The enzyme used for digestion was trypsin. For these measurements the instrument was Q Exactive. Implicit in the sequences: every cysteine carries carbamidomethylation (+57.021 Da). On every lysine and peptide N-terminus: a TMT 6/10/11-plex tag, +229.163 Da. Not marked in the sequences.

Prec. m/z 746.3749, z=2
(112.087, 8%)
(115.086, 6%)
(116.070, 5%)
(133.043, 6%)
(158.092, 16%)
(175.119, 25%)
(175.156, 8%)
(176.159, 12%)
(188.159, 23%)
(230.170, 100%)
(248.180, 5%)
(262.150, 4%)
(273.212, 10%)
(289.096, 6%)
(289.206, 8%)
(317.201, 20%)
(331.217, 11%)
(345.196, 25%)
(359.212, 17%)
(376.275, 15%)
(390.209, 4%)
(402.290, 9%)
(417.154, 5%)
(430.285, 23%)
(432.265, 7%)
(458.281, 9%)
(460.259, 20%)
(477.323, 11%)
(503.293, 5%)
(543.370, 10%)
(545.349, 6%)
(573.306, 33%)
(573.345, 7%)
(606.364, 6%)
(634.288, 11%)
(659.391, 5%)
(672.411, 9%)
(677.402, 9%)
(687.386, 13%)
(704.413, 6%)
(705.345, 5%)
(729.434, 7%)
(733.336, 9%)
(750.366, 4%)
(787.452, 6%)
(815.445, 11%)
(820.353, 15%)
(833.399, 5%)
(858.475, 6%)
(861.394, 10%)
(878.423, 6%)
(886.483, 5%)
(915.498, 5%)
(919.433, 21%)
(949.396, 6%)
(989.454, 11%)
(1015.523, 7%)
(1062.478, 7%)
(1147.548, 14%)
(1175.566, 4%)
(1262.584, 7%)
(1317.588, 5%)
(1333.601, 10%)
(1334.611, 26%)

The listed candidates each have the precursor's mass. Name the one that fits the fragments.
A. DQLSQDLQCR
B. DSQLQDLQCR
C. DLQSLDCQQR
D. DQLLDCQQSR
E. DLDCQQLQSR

DLDCQQLQSR, choice E. The number of matched b and y ions is 3 for A, 3 for B, 4 for C, 5 for D and 12 for E.

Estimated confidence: firm
Marked peaks: cleaved tag = 230.170 | b3+ = 573.306 | b1+ = 345.196 | y1+ = 175.119 | a2+ = 430.285 | y7+ = 919.433 | a1+ = 317.201 | y1-NH3+ = 158.092 | y9+ = 1147.548 | b6+ = 989.454 | b5+ = 861.394 | b4+ = 733.336 | b2+ = 458.281 | immonium R-NH3 = 112.087 | immonium C(cam) = 133.043 | y4+ = 503.293 | a5+ = 833.399 | internal CQQ = 417.154 | a4+ = 705.345 | y2+ = 262.150 | y3+ = 390.209
Another precursor seems to contribute: ETLNQAETK (2+, m/z 746.42): y1+ = 376.275 | b2+ = 460.259 | y2+ = 477.323 | b3+ = 573.345 | y3+ = 606.364 | y4+ = 677.402 | b4+ = 687.386 | b5+ = 815.445 | b6+ = 886.483 | b7+ = 1015.523